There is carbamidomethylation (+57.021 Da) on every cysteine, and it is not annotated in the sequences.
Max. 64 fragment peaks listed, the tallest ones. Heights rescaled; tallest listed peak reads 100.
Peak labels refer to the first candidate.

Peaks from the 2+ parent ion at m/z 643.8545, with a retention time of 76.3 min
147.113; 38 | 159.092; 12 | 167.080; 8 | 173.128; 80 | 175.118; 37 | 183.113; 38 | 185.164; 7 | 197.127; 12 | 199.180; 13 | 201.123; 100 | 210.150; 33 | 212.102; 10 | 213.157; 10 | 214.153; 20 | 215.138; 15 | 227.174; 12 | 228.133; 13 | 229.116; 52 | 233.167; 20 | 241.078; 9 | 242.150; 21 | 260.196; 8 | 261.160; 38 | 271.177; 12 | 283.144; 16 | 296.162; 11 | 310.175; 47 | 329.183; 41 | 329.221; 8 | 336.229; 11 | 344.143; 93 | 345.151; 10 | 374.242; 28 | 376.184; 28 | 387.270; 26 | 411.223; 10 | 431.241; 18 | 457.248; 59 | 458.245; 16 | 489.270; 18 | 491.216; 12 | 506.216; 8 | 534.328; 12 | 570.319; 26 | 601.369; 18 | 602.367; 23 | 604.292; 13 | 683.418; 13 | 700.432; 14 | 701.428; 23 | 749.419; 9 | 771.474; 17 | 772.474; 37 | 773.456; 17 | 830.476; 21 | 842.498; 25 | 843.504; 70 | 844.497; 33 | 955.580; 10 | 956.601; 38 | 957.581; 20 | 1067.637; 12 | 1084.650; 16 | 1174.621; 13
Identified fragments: 147.113: y1 | 201.123: a2 | 229.116: b2 | 310.175: y2 | 344.143: b3 | 374.242: int. LFL | 376.184: int. DLF | 457.248: y3 | 489.270: int. DLFL | 570.319: y4 | 604.292: b5 | 683.418: y5 | 830.476: b7
Shortlist:
  LDDLFLIFYK (very strong)
PTMs: none
Formula: C65H95N11O16
Intensity explained: 34%
Bond coverage: 7 of 9
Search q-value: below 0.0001
Protein match: Serine/threonine-protein phosphatase with EF-hands 1 (PPEF1, O14829)
Position in protein: 177-186
Organism: Homo sapiens
Probable second peptide in the scan: TVQIAAVVDVIR, 2+, precursor 642.39. Ions: 175.118: y1 | 329.183: b3 | 387.270: y3 | 601.369: y5 | 700.432: y6 | 771.474: y7

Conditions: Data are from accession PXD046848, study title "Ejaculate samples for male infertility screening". Source species: Homo sapiens. Proteins were cut into peptides with trypsin. Instrument of acquisition: Q Exactive HF.